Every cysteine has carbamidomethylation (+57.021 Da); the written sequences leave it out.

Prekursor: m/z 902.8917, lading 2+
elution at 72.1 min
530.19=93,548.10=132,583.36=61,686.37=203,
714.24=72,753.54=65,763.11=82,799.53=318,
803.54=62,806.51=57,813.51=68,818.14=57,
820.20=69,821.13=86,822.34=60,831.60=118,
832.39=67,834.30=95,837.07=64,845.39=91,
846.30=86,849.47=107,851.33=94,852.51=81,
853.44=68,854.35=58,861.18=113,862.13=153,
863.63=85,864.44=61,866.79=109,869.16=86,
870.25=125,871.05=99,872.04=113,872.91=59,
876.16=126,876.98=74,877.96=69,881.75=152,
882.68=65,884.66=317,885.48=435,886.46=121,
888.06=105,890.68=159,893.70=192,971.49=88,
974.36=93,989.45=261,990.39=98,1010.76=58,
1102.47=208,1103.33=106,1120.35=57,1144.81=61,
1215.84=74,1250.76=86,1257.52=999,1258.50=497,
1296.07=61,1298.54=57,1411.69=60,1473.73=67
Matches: {"EAMSEPGEFLMSDFSK": "good"}
Monoisotopic mass: 1803.7695 Da | Precursor error: -0.4 ppm | Matched intensity: 27% | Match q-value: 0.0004 | Order taken from the database: E1-M3, S4-E5, P6-E8, F9-L10, S12-K16
Peaks accounted for:
530.19=93 b5-18,548.10=132 b5,583.36=61 y5,686.37=203 unassigned,
714.24=72 y6,753.54=65 unassigned,763.11=82 unassigned,799.53=318 unassigned,
803.54=62 unassigned,806.51=57 unassigned,813.51=68 unassigned,818.14=57 unassigned,
820.20=69 unassigned,821.13=86 unassigned,822.34=60 unassigned,831.60=118 unassigned,
832.39=67 unassigned,834.30=95 unassigned,837.07=64 unassigned,845.39=91 unassigned,
846.30=86 unassigned,849.47=107 unassigned,851.33=94 unassigned,852.51=81 unassigned,
853.44=68 unassigned,854.35=58 unassigned,861.18=113 unassigned,862.13=153 unassigned,
863.63=85 unassigned,864.44=61 unassigned,866.79=109 unassigned,869.16=86 unassigned,
870.25=125 unassigned,871.05=99 unassigned,872.04=113 unassigned,872.91=59 unassigned,
876.16=126 unassigned,876.98=74 unassigned,877.96=69 unassigned,881.75=152 unassigned,
882.68=65 unassigned,884.66=317 unassigned,885.48=435 unassigned,886.46=121 unassigned,
888.06=105 unassigned,890.68=159 unassigned,893.70=192 parent-18^2,971.49=88 unassigned,
974.36=93 y8,989.45=261 unassigned,990.39=98 unassigned,1010.76=58 unassigned,
1102.47=208 unassigned,1103.33=106 unassigned,1120.35=57 unassigned,1144.81=61 unassigned,
1215.84=74 unassigned,1250.76=86 unassigned,1257.52=999 y11,1258.50=497 y11 M+1,
1296.07=61 unassigned,1298.54=57 unassigned,1411.69=60 unassigned,1473.73=67 y13

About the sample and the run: Proteolysis: trypsin. The fragmentation method was CID. Fragments were measured at unit resolution, so match them within 0.5 m/z.